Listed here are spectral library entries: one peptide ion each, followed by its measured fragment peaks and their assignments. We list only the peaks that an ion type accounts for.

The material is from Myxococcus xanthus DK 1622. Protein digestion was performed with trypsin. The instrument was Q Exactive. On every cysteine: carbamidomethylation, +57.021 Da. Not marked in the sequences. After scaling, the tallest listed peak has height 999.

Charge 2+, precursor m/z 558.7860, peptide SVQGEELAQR
84.045 208 imm E-H2O
86.097 173 imm L/I
101.071 476 imm Q
102.055 107 imm E
112.087 26 imm R-NH3
158.092 40 y_1-NH3
159.113 999 a_2
169.061 44 internal GE-H2O
175.119 297 y_1
185.129 27 internal LA
186.088 52 internal QG
187.072 33 internal GE
187.108 273 b_2
200.103 49 internal AQ
228.135 29 internal VQ
241.082 63 internal EE-H2O
243.135 29 internal EL
259.093 32 internal EE
286.151 43 y_2-NH3
303.178 107 y_2
315.131 28 internal QGE
315.167 54 b_3
357.189 40 y_3-NH3
374.215 251 y_3
456.731 338 y_8-H2O 2+
487.299 175 y_4
549.782 27 precursor-H2O 2+
616.342 176 y_5
745.384 95 y_6
802.405 508 y_7
912.451 58 y_8-H2O
913.437 165 y_8-NH3
930.463 246 y_8
Confidence: high, 99%

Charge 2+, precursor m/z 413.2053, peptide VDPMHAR
70.066 999 imm P
72.082 873 imm V
88.040 21 imm D
104.053 99 imm M
110.072 385 imm H
112.088 70 imm R-NH3
158.093 72 y_1-NH3
175.119 314 y_1
185.092 66 internal DP-CO
187.108 370 a_2
201.106 212 internal PM-CO
213.087 41 internal DP
215.103 205 b_2
229.100 98 internal PM
246.156 155 y_2
257.631 47 y_4 2+
306.158 867 y_5 2+
363.670 83 y_6 2+
366.192 34 y_3-NH3
383.216 449 y_3
514.255 325 y_4
594.281 45 y_5-NH3
611.308 650 y_5
726.332 50 y_6
Confidence: high, 99%